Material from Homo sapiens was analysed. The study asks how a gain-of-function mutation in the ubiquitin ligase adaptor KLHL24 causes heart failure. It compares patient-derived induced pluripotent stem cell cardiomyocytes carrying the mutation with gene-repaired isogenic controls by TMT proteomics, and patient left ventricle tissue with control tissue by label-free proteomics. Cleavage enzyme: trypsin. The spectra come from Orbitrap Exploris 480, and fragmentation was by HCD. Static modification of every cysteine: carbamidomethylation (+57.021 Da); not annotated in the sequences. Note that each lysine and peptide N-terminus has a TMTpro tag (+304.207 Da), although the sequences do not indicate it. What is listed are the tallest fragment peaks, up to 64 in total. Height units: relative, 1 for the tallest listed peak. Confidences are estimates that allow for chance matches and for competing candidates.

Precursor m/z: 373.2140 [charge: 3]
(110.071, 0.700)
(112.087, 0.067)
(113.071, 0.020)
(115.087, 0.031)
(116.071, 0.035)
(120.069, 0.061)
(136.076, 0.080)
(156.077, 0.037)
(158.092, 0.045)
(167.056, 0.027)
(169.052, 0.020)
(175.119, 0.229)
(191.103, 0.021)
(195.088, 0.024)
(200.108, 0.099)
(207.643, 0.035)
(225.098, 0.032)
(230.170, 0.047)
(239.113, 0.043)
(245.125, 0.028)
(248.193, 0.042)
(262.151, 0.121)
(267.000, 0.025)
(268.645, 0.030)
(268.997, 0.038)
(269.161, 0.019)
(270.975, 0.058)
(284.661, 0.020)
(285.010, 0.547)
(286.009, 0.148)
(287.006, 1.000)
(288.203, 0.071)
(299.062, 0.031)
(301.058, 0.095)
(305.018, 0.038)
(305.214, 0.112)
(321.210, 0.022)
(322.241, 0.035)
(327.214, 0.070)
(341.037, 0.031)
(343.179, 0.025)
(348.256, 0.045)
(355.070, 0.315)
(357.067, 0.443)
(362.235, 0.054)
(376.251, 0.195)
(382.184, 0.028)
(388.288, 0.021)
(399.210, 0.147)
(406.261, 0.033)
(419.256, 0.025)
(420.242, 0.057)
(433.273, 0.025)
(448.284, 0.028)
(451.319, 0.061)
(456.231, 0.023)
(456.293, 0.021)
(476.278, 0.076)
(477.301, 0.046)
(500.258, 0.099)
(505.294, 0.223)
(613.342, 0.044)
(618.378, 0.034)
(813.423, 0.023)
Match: AELTHSR
Chance of being right: 0.99
Mods: only the fixed ones; Elemental formula: C41[13C]7H81N13[15N]2O15; Mass error: -0.9 ppm; Explained intensity: 36%; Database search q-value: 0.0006; From protein: Ninein (NIN, Q8N4C6); Location: 1868-1874; Stretches of unproven order: none
Fragment ions:
| m/z | ion |
|---|---|
| 175.119 | y1 |
| 262.151 | y2 |
| 399.210 | y3 |
| 200.108 | y3++ |
| 500.258 | y4 |
| 613.342 | y5 |
| 376.251 | b1 |
| 505.294 | b2 |
| 618.378 | b3 |
| 158.092 | y1-NH3 |
| 245.125 | y2-NH3 |
| 382.184 | y3-NH3 |
| 191.103 | y3-H2O++ |
| 348.256 | a1 |
| 477.301 | a2 |
| 110.071 | imm. H |
| 112.087 | imm. R-NH3 |
| 305.214 | intact tag |